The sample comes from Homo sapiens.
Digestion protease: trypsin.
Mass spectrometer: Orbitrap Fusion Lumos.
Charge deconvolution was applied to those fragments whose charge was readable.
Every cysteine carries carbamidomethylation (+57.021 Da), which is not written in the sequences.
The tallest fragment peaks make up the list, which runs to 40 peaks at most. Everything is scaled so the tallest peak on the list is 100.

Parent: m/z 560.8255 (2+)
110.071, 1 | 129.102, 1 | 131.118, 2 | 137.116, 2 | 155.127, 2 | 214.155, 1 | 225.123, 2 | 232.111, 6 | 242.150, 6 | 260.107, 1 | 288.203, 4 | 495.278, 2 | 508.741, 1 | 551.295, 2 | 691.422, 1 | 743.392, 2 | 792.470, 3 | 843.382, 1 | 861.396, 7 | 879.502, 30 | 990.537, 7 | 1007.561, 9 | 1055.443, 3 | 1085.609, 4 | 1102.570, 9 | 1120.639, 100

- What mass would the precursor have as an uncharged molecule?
  Neutral mass = 2 × (m/z − 1.00728) = 1119.636 Da.

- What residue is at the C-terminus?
  Lysine, K.

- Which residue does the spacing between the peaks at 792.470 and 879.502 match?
  The step is 87.032; serine (S) has residue mass 87.032 and matches it.

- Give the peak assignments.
  y1-H2O = 137.116 | y1 = 155.127 | a2 = 214.155 | b2-NH3 = 225.123 | b2 = 242.150 | y9-H2O^2 = 495.278 | y6 = 691.422 | y7 = 792.470 | y8 = 879.502 | y9-NH3 = 990.537 | y9 = 1007.561 | precursor = 1120.639

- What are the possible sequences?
  * IQSTALR(+10.01)GEK(+8.01): 99%